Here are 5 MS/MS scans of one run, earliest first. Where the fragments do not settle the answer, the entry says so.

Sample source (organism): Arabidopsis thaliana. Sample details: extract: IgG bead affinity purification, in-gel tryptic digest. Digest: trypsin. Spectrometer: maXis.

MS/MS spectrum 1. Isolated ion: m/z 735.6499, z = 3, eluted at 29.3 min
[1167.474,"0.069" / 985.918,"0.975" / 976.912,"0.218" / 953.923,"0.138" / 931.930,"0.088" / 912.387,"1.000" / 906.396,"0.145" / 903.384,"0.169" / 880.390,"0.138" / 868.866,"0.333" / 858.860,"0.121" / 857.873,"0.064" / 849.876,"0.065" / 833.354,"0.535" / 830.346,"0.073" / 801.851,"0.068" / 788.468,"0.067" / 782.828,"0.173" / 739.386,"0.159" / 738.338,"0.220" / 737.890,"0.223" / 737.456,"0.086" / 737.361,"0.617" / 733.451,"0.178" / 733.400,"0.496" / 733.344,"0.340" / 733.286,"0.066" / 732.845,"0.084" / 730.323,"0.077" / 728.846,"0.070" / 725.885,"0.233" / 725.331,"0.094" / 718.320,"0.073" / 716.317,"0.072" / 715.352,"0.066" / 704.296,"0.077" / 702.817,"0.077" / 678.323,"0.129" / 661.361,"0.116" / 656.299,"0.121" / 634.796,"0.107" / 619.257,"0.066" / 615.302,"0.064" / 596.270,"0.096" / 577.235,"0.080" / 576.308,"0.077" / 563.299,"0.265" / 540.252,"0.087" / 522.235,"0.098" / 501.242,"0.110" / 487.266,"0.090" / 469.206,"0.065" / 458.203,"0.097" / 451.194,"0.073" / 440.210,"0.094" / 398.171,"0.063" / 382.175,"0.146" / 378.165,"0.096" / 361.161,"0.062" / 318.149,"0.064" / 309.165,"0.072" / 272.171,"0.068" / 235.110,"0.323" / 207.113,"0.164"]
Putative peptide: AYFSATSAHTC(cam)TGDGN(deam)AM(ox)VAR
P(correct): 85%
Modified residues: carbamidomethylation on C11, deamidation on N16 and oxidation on M18; Bond coverage: 7 of 20
Fragment matches:
[1167.474,"0.069" ? / 985.918,"0.975" y19++ / 976.912,"0.218" y19-H2O++ / 953.923,"0.138" y19-CH4SO++ / 931.930,"0.088" ? / 912.387,"1.000" y18++ / 906.396,"0.145" ? / 903.384,"0.169" y18-H2O++ / 880.390,"0.138" y18-CH4SO++ / 868.866,"0.333" y17++ / 858.860,"0.121" ? / 857.873,"0.064" ? / 849.876,"0.065" ? / 833.354,"0.535" y16++ / 830.346,"0.073" ? / 801.851,"0.068" ? / 788.468,"0.067" ? / 782.828,"0.173" y15++ / 739.386,"0.159" ? / 738.338,"0.220" ? / 737.890,"0.223" ? / 737.456,"0.086" ? / 737.361,"0.617" ? / 733.451,"0.178" ? / 733.400,"0.496" ? / 733.344,"0.340" ? / 733.286,"0.066" ? / 732.845,"0.084" ? / 730.323,"0.077" ? / 728.846,"0.070" ? / 725.885,"0.233" ? / 725.331,"0.094" ? / 718.320,"0.073" y7-NH3+ / 716.317,"0.072" ? / 715.352,"0.066" ? / 704.296,"0.077" ? / 702.817,"0.077" ? / 678.323,"0.129" y6+ / 661.361,"0.116" ? / 656.299,"0.121" ? / 634.796,"0.107" ? / 619.257,"0.066" ? / 615.302,"0.064" ? / 596.270,"0.096" ? / 577.235,"0.080" ? / 576.308,"0.077" ? / 563.299,"0.265" y5+ / 540.252,"0.087" b5+ / 522.235,"0.098" b5-H2O+ / 501.242,"0.110" ? / 487.266,"0.090" ? / 469.206,"0.065" b4+ / 458.203,"0.097" ? / 451.194,"0.073" b4-H2O+ / 440.210,"0.094" ? / 398.171,"0.063" internal YFS / 382.175,"0.146" b3+ / 378.165,"0.096" ? / 361.161,"0.062" ? / 318.149,"0.064" internal AM(ox)V / 309.165,"0.072" ? / 272.171,"0.068" ? / 235.110,"0.323" b2+ / 207.113,"0.164" a2+]

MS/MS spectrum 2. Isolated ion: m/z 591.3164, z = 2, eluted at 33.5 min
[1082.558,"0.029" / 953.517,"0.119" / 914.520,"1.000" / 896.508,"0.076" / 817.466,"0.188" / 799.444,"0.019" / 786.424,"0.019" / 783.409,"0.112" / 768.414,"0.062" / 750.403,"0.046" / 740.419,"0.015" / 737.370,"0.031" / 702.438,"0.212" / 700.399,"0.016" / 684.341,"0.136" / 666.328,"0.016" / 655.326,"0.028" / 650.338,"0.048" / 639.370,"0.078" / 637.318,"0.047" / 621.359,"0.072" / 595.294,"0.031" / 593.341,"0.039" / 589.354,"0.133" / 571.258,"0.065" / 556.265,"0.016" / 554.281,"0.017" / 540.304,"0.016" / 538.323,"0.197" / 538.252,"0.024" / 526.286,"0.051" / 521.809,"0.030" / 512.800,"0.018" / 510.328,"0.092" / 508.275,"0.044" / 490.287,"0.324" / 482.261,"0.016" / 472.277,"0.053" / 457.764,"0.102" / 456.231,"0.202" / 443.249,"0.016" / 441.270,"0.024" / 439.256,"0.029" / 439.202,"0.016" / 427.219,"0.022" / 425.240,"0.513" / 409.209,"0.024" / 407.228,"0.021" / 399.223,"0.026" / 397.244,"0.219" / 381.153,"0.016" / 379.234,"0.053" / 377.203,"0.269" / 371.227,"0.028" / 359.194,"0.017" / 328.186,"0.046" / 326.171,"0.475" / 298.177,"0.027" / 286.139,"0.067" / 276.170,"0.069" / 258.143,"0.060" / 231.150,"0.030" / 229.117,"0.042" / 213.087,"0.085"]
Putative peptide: VEGLVLDHGSR
P(correct): 50%
Alternatives: VEGIVLDHGSR (confidence 50%)
Fragment matches under the best match:
[1082.558,"0.029" y10+ / 953.517,"0.119" y9+ / 914.520,"1.000" ? / 896.508,"0.076" ? / 817.466,"0.188" ? / 799.444,"0.019" ? / 786.424,"0.019" ? / 783.409,"0.112" y7+ / 768.414,"0.062" ? / 750.403,"0.046" ? / 740.419,"0.015" ? / 737.370,"0.031" ? / 702.438,"0.212" ? / 700.399,"0.016" ? / 684.341,"0.136" y6+ / 666.328,"0.016" y6-H2O+ / 655.326,"0.028" ? / 650.338,"0.048" ? / 639.370,"0.078" ? / 637.318,"0.047" ? / 621.359,"0.072" ? / 595.294,"0.031" ? / 593.341,"0.039" ? / 589.354,"0.133" ? / 571.258,"0.065" y5+ / 556.265,"0.016" ? / 554.281,"0.017" ? / 540.304,"0.016" ? / 538.323,"0.197" ? / 538.252,"0.024" ? / 526.286,"0.051" ? / 521.809,"0.030" ? / 512.800,"0.018" ? / 510.328,"0.092" ? / 508.275,"0.044" ? / 490.287,"0.324" ? / 482.261,"0.016" ? / 472.277,"0.053" ? / 457.764,"0.102" ? / 456.231,"0.202" y4+ / 443.249,"0.016" ? / 441.270,"0.024" ? / 439.256,"0.029" ? / 439.202,"0.016" y4-NH3+ / 427.219,"0.022" ? / 425.240,"0.513" ? / 409.209,"0.024" ? / 407.228,"0.021" ? / 399.223,"0.026" b4+ / 397.244,"0.219" ? / 381.153,"0.016" ? / 379.234,"0.053" ? / 377.203,"0.269" ? / 371.227,"0.028" a4+ / 359.194,"0.017" ? / 328.186,"0.046" ? / 326.171,"0.475" ? / 298.177,"0.027" ? / 286.139,"0.067" b3+ / 276.170,"0.069" ? / 258.143,"0.060" a3+ / 231.150,"0.030" ? / 229.117,"0.042" b2+ / 213.087,"0.085" ?]

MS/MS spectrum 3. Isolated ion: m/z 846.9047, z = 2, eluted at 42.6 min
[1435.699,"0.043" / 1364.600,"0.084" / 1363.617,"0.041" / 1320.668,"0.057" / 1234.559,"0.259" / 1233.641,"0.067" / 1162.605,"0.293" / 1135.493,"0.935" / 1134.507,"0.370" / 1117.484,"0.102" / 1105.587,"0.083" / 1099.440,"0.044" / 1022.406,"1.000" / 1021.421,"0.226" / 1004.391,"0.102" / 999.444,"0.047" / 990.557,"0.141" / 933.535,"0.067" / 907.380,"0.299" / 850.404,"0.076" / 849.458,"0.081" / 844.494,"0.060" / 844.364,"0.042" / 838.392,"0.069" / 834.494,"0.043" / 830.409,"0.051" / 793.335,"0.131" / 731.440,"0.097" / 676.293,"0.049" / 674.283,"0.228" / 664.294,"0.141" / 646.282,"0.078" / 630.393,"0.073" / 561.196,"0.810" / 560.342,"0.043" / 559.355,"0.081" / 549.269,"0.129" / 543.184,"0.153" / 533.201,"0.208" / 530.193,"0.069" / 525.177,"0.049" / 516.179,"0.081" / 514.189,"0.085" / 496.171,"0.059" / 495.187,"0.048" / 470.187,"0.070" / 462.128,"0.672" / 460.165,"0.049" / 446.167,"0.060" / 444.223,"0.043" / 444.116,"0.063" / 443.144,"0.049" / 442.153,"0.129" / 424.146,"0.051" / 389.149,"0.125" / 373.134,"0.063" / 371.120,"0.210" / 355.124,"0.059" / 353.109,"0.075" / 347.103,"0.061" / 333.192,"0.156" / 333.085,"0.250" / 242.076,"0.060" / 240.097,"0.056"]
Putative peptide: (ac)-TNDSAGDGTTTASILAR
P(correct): 90%
Modified residues: acetylation on the N-terminus; Bond coverage: 10 of 16
Fragment matches:
[1435.699,"0.043" y15+ / 1364.600,"0.084" ? / 1363.617,"0.041" ? / 1320.668,"0.057" y14+ / 1234.559,"0.259" ? / 1233.641,"0.067" y13+ / 1162.605,"0.293" y12+ / 1135.493,"0.935" ? / 1134.507,"0.370" ? / 1117.484,"0.102" ? / 1105.587,"0.083" y11+ / 1099.440,"0.044" ? / 1022.406,"1.000" ? / 1021.421,"0.226" ? / 1004.391,"0.102" ? / 999.444,"0.047" ? / 990.557,"0.141" y10+ / 933.535,"0.067" y9+ / 907.380,"0.299" ? / 850.404,"0.076" ? / 849.458,"0.081" ? / 844.494,"0.060" ? / 844.364,"0.042" ? / 838.392,"0.069" precursor-NH3++ / 834.494,"0.043" ? / 830.409,"0.051" ? / 793.335,"0.131" ? / 731.440,"0.097" y7+ / 676.293,"0.049" ? / 674.283,"0.228" ? / 664.294,"0.141" ? / 646.282,"0.078" ? / 630.393,"0.073" y6+ / 561.196,"0.810" ? / 560.342,"0.043" ? / 559.355,"0.081" y5+ / 549.269,"0.129" ? / 543.184,"0.153" ? / 533.201,"0.208" ? / 530.193,"0.069" ? / 525.177,"0.049" ? / 516.179,"0.081" ? / 514.189,"0.085" ? / 496.171,"0.059" ? / 495.187,"0.048" ? / 470.187,"0.070" ? / 462.128,"0.672" ? / 460.165,"0.049" b4+ / 446.167,"0.060" ? / 444.223,"0.043" ? / 444.116,"0.063" ? / 443.144,"0.049" b4-NH3+ / 442.153,"0.129" b4-H2O+ / 424.146,"0.051" ? / 389.149,"0.125" ? / 373.134,"0.063" b3+ / 371.120,"0.210" ? / 355.124,"0.059" b3-H2O+ / 353.109,"0.075" ? / 347.103,"0.061" ? / 333.192,"0.156" ? / 333.085,"0.250" ? / 242.076,"0.060" ? / 240.097,"0.056" b2-H2O+]

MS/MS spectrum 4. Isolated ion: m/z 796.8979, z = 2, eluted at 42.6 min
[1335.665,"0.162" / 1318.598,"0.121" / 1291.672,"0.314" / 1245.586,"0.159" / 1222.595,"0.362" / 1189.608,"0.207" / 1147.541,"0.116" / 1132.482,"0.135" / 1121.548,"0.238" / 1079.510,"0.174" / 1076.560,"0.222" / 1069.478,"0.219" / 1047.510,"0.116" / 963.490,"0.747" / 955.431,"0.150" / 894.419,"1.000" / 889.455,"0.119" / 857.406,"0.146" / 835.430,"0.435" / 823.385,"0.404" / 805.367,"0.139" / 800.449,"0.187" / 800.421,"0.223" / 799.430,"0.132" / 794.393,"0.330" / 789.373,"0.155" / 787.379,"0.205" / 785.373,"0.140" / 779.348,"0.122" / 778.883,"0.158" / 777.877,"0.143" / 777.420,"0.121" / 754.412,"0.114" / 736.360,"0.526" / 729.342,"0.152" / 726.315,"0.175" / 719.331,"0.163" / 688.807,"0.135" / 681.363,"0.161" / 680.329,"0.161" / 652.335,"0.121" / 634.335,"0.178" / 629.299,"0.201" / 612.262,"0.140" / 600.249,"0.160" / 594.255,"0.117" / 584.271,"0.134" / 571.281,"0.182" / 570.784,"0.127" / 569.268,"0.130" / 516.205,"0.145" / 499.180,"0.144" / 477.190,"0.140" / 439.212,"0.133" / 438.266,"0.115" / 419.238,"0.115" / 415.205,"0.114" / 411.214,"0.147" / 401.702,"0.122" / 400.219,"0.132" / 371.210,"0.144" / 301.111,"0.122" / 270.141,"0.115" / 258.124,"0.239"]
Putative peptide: WALTNIASGTSENTK
P(correct): 85%
Modified residues: none; Bond coverage: 6 of 14; Specificity: one end was not made by the enzyme
Fragment matches:
[1335.665,"0.162" y13+ / 1318.598,"0.121" ? / 1291.672,"0.314" ? / 1245.586,"0.159" ? / 1222.595,"0.362" y12+ / 1189.608,"0.207" ? / 1147.541,"0.116" ? / 1132.482,"0.135" ? / 1121.548,"0.238" y11+ / 1079.510,"0.174" ? / 1076.560,"0.222" ? / 1069.478,"0.219" ? / 1047.510,"0.116" ? / 963.490,"0.747" ? / 955.431,"0.150" ? / 894.419,"1.000" y9+ / 889.455,"0.119" ? / 857.406,"0.146" ? / 835.430,"0.435" ? / 823.385,"0.404" y8+ / 805.367,"0.139" y8-H2O+ / 800.449,"0.187" ? / 800.421,"0.223" ? / 799.430,"0.132" ? / 794.393,"0.330" ? / 789.373,"0.155" ? / 787.379,"0.205" ? / 785.373,"0.140" ? / 779.348,"0.122" ? / 778.883,"0.158" ? / 777.877,"0.143" ? / 777.420,"0.121" ? / 754.412,"0.114" ? / 736.360,"0.526" y7+ / 729.342,"0.152" ? / 726.315,"0.175" ? / 719.331,"0.163" y7-NH3+ / 688.807,"0.135" ? / 681.363,"0.161" ? / 680.329,"0.161" ? / 652.335,"0.121" ? / 634.335,"0.178" ? / 629.299,"0.201" ? / 612.262,"0.140" ? / 600.249,"0.160" ? / 594.255,"0.117" ? / 584.271,"0.134" ? / 571.281,"0.182" ? / 570.784,"0.127" ? / 569.268,"0.130" b5-NH3+ / 516.205,"0.145" ? / 499.180,"0.144" ? / 477.190,"0.140" ? / 439.212,"0.133" ? / 438.266,"0.115" ? / 419.238,"0.115" ? / 415.205,"0.114" ? / 411.214,"0.147" ? / 401.702,"0.122" ? / 400.219,"0.132" internal ALTN / 371.210,"0.144" b3+ / 301.111,"0.122" ? / 270.141,"0.115" ? / 258.124,"0.239" b2+]

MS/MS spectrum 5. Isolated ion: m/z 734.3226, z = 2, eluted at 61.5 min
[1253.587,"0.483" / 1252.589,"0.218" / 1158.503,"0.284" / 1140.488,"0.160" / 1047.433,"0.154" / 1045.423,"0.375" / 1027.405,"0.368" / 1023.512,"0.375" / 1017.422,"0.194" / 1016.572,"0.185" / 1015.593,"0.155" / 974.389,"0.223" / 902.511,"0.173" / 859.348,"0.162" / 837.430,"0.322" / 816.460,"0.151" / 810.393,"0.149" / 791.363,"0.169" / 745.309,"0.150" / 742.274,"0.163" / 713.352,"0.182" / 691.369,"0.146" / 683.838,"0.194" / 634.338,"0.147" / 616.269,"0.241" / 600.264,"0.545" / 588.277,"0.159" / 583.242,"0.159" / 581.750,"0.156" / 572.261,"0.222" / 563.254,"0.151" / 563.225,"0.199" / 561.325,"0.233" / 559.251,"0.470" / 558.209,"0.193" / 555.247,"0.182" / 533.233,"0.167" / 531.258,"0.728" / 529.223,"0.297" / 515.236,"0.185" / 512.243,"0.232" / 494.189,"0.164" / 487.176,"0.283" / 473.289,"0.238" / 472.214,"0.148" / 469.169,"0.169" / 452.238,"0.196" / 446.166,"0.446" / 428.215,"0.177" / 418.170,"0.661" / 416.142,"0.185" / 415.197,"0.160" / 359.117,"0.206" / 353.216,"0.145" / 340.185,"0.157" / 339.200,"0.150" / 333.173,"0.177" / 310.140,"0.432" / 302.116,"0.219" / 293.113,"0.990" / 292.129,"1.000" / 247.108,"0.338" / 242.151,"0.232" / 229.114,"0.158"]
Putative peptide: GSDWLGDQDAIQY
P(correct): 99%
Modified residues: none; Bond coverage: 7 of 12; Specificity: one end was not made by the enzyme
Fragment matches:
[1253.587,"0.483" ? / 1252.589,"0.218" ? / 1158.503,"0.284" b11+ / 1140.488,"0.160" b11-H2O+ / 1047.433,"0.154" ? / 1045.423,"0.375" b10+ / 1027.405,"0.368" b10-H2O+ / 1023.512,"0.375" ? / 1017.422,"0.194" a10+ / 1016.572,"0.185" ? / 1015.593,"0.155" ? / 974.389,"0.223" b9+ / 902.511,"0.173" ? / 859.348,"0.162" b8+ / 837.430,"0.322" ? / 816.460,"0.151" ? / 810.393,"0.149" ? / 791.363,"0.169" ? / 745.309,"0.150" ? / 742.274,"0.163" ? / 713.352,"0.182" ? / 691.369,"0.146" ? / 683.838,"0.194" ? / 634.338,"0.147" ? / 616.269,"0.241" b6+ / 600.264,"0.545" ? / 588.277,"0.159" a6+ / 583.242,"0.159" ? / 581.750,"0.156" ? / 572.261,"0.222" ? / 563.254,"0.151" ? / 563.225,"0.199" ? / 561.325,"0.233" ? / 559.251,"0.470" b5+ / 558.209,"0.193" ? / 555.247,"0.182" ? / 533.233,"0.167" ? / 531.258,"0.728" a5+ / 529.223,"0.297" ? / 515.236,"0.185" ? / 512.243,"0.232" ? / 494.189,"0.164" ? / 487.176,"0.283" ? / 473.289,"0.238" ? / 472.214,"0.148" ? / 469.169,"0.169" ? / 452.238,"0.196" ? / 446.166,"0.446" b4+ / 428.215,"0.177" internal QDAI / 418.170,"0.661" a4+ / 416.142,"0.185" internal GDQD / 415.197,"0.160" internal DWL / 359.117,"0.206" internal DQD / 353.216,"0.145" ? / 340.185,"0.157" ? / 339.200,"0.150" ? / 333.173,"0.177" ? / 310.140,"0.432" y2+ / 302.116,"0.219" ? / 293.113,"0.990" y2-NH3+ / 292.129,"1.000" y2-H2O+ / 247.108,"0.338" ? / 242.151,"0.232" ? / 229.114,"0.158" ?]